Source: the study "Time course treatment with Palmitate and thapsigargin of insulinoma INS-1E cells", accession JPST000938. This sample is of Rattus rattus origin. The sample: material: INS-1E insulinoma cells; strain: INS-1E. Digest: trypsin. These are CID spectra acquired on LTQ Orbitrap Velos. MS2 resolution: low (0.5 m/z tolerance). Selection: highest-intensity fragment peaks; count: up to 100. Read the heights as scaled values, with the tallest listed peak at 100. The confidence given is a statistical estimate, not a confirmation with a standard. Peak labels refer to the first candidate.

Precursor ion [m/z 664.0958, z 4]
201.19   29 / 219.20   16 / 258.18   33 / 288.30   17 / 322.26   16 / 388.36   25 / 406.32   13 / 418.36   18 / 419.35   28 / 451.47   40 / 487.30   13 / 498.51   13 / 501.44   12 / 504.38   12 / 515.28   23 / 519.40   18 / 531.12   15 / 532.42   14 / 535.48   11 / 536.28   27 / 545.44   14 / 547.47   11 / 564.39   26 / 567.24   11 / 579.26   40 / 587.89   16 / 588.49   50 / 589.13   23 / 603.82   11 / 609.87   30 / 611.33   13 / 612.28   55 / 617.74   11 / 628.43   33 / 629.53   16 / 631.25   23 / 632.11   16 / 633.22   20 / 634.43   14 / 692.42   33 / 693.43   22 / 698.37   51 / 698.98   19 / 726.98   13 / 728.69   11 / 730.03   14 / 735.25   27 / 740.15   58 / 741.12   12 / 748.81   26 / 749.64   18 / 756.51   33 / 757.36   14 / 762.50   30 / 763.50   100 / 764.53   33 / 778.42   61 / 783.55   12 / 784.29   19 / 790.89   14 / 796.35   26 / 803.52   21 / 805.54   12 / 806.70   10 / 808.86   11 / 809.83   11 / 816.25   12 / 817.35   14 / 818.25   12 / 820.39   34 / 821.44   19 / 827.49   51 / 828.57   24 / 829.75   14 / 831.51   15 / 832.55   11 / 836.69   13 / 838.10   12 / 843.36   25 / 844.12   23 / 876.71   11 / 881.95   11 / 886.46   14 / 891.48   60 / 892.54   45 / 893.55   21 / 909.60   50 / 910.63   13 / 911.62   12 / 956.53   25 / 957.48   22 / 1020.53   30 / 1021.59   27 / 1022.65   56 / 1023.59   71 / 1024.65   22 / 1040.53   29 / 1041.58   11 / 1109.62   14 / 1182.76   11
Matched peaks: 763.50 b(4)+, 778.42 b(15)+++, 891.48 y(7)+, 740.15 b(8)-H2O++, 612.28 b(11)+++, 827.49 b(16)+++, 698.37 b(7)++, 579.26 y(4)+ or y(9)++, 820.39 y(6)+, 764.53 b(4)+ 13C, 692.42 y(5)+, 1020.53 y(8)+, 821.44 y(6)+ 13C, 519.40 b(2)+, 322.26 y(2)+, 406.32 b(1)+, 501.44 b(2)-H2O+, 881.95 b(10)++ or y(12)++
Putative IDs:
1. (+304.21)-TLEDEAK(+304.21)THEAQIQEM(+15.99)R | confident
Modified residues: an iTRAQ 8-plex tag on the N-terminus, an iTRAQ 8-plex tag on K7 and oxidation on M16; Theoretical neutral mass: 2652.3639 Da; Precursor error: -3.7 ppm; Explained intensity: 29%; Cleavages seen: 10 of 16; Source protein: Myosin-9 (Myh9, Q62812); Neutral mass: 2652.354 Da; Order not fixed by the main ion series: E3-D4, E5-K7, T8-H9, I13-E15